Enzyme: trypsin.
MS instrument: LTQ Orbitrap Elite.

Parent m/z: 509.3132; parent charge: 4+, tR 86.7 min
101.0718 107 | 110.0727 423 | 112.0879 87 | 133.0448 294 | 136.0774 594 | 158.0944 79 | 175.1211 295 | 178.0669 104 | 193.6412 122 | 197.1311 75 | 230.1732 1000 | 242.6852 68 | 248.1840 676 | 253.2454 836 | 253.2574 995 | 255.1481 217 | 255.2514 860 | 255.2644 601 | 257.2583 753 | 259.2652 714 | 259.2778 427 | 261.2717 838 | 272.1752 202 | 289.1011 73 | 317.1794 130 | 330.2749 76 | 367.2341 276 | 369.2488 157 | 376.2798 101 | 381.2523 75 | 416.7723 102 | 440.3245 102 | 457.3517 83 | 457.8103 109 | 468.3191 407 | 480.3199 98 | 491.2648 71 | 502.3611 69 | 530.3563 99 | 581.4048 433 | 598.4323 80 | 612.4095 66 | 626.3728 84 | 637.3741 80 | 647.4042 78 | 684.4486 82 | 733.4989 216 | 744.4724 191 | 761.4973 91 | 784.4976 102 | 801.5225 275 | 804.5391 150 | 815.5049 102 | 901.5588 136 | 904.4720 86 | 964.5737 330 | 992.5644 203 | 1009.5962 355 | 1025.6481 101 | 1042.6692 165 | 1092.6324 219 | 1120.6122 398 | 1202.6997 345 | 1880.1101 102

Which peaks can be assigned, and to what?
y1: 175.1211
y2: 272.1752
y5: 801.5225
y6 2+: 457.8103
y7: 1042.6692
y8: 1202.6997
y9 2+: 637.3741
b1 2+: 193.6412
b3: 598.4323
b4: 761.4973
b4 2+: 381.2523
b5 2+: 416.7723
b6: 992.5644
b7: 1120.6122
y1-NH3: 158.0944
y2-NH3: 255.1481
y3-NH3: 612.4095
y5-NH3: 784.4976
y7-NH3: 1025.6481
b2-NH3: 468.3191
b3-NH3: 581.4048
b4-NH3: 744.4724
b5-NH3: 815.5049
a2: 457.3517
a4: 733.4989
a6: 964.5737
a7: 1092.6324
int. TAK[TMT6plex]: 530.3563
immonium Q: 101.0718
immonium R-NH3: 112.0879
immonium C(cam): 133.0448
immonium Y: 136.0774
intact tag: 230.1732

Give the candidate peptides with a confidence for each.
[TMT6plex]-RVLYAC[Carbamidomethyl]QLTAK[TMT6plex]PR (90%)

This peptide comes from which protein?
Elongation factor 2 (MGAL_10B026869, A0A8B6EYD8), residues 711 to 723.

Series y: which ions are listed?
y1, y2, y5, y6, y7, y8 and y9.

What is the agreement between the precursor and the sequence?
We calculate m/z 509.3066, so the error is +12.9 ppm.